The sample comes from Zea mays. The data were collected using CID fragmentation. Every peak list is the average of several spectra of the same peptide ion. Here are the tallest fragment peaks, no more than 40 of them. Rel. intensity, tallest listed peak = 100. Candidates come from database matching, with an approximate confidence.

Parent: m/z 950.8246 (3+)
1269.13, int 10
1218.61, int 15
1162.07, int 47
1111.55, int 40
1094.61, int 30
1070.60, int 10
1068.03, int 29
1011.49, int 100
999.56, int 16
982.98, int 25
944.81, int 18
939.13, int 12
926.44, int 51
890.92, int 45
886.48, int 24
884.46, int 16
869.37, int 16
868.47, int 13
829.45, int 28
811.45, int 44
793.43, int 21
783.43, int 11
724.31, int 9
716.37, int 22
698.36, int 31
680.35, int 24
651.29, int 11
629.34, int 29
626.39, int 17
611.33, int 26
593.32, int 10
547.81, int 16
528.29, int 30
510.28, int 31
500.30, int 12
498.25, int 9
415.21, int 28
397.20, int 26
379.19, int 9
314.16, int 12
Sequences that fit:
#1 EALTLTSLGIAPQFVTFTHVTMESEK [90%]
Chemical formula: C128H204N30O41S; Calculated monoisotopic mass: 2849.4521 Da; Matched intensity: 79%; Cleavages seen: 10 of 25; Residues the ladder does not order: E1-L3, P12-V20, T21-K26
Peak assignments: 314.16 (b3), 397.20 (b4-H2O), 415.21 (b4), 500.30 (a5), 510.28 (b5-H2O), 528.29 (b5), 611.33 (b6-H2O), 629.34 (b6), 698.36 (b7-H2O), 716.37 (b7), 724.31 (y6), 811.45 (b8-H2O), 829.45 (b8), 868.47 (b9-H2O), 886.48 (b9), 890.92 (y15++), 926.44 (y16++), 944.81 (precursor-H2O+++), 982.98 (y17++), 999.56 (b10), 1011.49 (y18++), 1068.03 (y19++), 1070.60 (b11), 1111.55 (y20++), 1162.07 (y21++), 1218.61 (y22++), 1269.13 (y23++)